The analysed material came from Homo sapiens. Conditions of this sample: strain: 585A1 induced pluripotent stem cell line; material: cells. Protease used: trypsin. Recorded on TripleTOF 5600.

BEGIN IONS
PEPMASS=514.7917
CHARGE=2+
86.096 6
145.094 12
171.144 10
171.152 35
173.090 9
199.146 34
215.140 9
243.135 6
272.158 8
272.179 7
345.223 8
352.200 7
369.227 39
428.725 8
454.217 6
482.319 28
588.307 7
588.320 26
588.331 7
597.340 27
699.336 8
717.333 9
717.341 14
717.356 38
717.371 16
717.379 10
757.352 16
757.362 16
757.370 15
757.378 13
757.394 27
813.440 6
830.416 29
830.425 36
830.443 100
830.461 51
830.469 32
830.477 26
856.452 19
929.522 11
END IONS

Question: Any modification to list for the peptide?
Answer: No modification to report.

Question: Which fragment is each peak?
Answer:
y3 345.223
y5 588.307
y6 717.356
y7 830.443
y8 929.522
b2 199.146
y6-H2O 699.336
a2 171.152
immonium L/I 86.096

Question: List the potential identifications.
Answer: VVLENEAVR [confident, 99%]

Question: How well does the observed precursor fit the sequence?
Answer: The computed m/z is 514.7904; the error is therefore +2.6 ppm.

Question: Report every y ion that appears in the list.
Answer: y3, y5, y6, y7 and y8.

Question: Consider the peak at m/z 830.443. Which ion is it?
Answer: m/z 830.443 = y7; the last 7 residues (LENEAVR), charge 1+.

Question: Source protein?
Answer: Coatomer subunit gamma-2 (COPG2, Q9UBF2), residues 480 to 488.